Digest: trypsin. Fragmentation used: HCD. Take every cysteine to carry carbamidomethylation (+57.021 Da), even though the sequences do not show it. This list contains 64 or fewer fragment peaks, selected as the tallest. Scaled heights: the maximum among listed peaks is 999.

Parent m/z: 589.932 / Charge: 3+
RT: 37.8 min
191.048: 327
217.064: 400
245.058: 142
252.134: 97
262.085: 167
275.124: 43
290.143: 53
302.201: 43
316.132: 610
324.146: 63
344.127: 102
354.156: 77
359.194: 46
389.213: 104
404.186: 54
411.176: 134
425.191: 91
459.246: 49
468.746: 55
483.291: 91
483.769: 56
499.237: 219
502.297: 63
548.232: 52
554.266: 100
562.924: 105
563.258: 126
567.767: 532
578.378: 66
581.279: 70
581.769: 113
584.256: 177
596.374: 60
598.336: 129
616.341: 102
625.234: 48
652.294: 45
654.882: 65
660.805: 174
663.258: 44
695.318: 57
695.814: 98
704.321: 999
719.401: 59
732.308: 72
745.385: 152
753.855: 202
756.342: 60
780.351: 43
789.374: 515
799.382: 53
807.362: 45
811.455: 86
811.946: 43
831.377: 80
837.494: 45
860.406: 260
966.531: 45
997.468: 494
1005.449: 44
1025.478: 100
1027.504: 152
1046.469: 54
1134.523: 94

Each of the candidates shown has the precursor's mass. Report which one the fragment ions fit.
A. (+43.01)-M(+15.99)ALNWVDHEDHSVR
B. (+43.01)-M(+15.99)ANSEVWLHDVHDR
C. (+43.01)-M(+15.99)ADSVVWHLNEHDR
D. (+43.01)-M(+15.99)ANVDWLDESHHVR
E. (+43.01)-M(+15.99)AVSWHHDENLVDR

Answer E: (+43.01)-M(+15.99)AVSWHHDENLVDR.

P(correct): 0.99
Peak identities: 191.048: b1 | 262.085: b2 | 275.124: int. HH | 290.143: y2 | 324.146: int. WH | 389.213: y3 | 411.176: int. SWH | 499.237: y8²⁺ | 502.297: y4 | 548.232: int. SWHH | 567.767: y9²⁺ | 584.256: precursor-NH3³⁺ | 616.341: y5 | 625.234: b10-NH3²⁺ | 652.294: y10-NH3²⁺ | 660.805: y10²⁺ | 695.318: y11-H2O²⁺ | 695.814: y11-NH3²⁺ | 704.321: y11²⁺ | 745.385: y6 | 753.855: y12²⁺ | 789.374: y13²⁺ | 860.406: y7 | 997.468: y8 | 1134.523: y9